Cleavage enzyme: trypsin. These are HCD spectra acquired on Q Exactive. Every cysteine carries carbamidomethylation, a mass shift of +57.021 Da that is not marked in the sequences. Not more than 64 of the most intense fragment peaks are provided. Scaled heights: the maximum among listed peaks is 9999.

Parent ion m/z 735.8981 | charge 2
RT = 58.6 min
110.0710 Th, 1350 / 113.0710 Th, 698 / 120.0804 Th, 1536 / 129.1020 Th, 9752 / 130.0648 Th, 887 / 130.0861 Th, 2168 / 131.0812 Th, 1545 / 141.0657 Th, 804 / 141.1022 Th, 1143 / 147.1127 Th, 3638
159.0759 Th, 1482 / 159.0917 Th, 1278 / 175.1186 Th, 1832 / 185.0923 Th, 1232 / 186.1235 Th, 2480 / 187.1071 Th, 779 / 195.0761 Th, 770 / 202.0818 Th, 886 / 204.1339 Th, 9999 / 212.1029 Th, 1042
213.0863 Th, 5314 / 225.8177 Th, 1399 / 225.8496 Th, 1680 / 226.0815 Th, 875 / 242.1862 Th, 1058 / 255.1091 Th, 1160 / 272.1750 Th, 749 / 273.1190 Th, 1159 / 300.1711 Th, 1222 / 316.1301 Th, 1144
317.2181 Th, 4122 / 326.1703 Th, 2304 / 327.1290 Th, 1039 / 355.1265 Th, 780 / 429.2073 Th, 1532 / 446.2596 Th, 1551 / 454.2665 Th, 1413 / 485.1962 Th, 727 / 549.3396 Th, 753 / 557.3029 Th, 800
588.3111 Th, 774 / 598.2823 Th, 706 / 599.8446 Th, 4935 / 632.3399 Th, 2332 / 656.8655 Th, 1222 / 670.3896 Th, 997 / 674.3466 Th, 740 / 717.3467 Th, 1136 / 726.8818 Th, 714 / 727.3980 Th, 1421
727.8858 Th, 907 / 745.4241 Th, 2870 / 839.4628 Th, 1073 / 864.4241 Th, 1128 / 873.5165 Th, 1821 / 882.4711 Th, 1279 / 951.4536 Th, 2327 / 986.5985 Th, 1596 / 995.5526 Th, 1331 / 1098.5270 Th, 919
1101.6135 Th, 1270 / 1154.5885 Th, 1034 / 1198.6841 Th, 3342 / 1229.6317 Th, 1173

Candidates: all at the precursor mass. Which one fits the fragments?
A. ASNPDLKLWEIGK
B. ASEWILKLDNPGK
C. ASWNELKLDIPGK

A, which is ASNPDLKLWEIGK. Counting the matched b and y ions gives 17 for A, 4 for B and 4 for C.

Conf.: 99%
Matched peaks: 129.10: y1-H2O, 130.09: y1-NH3, 131.08: a2, 141.07: b2-H2O, 147.11: y1, 159.08: b2, 159.09: imm W, 185.09: int(PD-CO), 186.12: y2-H2O, 187.11: y2-NH3, 202.08: int(SN), 204.13: y2, 212.10: int(NP), 213.09: int(PD), 242.19: int(LK), 255.11: b3-H2O, 272.18: int(LW-CO), 273.12: b3, 300.17: int(LW), 316.13: int(WE), 317.22: y3, 326.17: int(PDL), 327.13: int(NPD), 446.26: y4, 454.27: int(PDLK), 485.20: b5, 598.28: b6, 599.84: y10++, 632.34: y5, 656.87: y11++, 745.42: y6, 839.46: b8, 873.52: y7, 986.60: y8, 1154.59: b10, 1198.68: y10